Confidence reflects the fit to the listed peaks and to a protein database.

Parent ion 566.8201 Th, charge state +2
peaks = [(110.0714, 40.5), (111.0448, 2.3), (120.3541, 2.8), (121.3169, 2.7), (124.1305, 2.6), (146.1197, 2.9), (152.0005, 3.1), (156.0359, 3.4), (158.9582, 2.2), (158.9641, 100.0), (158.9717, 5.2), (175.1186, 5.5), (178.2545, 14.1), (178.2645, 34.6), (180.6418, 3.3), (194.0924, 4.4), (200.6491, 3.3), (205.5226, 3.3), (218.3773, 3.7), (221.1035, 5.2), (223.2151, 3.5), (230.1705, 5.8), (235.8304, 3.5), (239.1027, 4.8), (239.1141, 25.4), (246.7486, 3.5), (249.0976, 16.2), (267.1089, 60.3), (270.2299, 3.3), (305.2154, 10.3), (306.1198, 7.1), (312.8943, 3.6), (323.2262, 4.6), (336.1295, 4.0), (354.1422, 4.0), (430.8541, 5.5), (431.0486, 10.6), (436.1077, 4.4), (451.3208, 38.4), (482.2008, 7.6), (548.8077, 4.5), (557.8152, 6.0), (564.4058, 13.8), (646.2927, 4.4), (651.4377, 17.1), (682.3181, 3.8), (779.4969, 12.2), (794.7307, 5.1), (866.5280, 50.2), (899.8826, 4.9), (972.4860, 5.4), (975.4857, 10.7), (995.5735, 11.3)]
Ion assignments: 110.0714 -> imm(H), 239.1141 -> a2, 249.0976 -> b2-18, 267.1089 -> b2, 305.2154 -> whole tag, 336.1295 -> b3-18, 354.1422 -> b3, 451.3208 -> y1, 482.2008 -> b5, 557.8152 -> p-18^2, 564.4058 -> y2, 651.4377 -> y3, 682.3181 -> b7, 779.4969 -> y5, 866.5280 -> y6, 995.5735 -> y7
Assignment: HESGASIK[+304.2071] (0.99)
Modifications: a TMTpro tag on K8
Chemical formula: C42[13C]7H82N12[15N]2O16
Calculated mass: 1131.6209 Da
Error: +4.2 ppm
Cleavages seen: 6 of 7
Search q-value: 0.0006

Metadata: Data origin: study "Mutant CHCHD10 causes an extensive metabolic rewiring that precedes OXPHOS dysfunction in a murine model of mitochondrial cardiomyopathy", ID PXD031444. The sample comes from Mus musculus. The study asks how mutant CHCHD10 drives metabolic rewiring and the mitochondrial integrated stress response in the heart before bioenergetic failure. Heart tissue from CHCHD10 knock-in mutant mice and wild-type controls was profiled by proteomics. Sample details: material: heart. The proteins underwent trypsin digestion. Note that the data were acquired on Orbitrap Fusion Lumos with HCD fragmentation.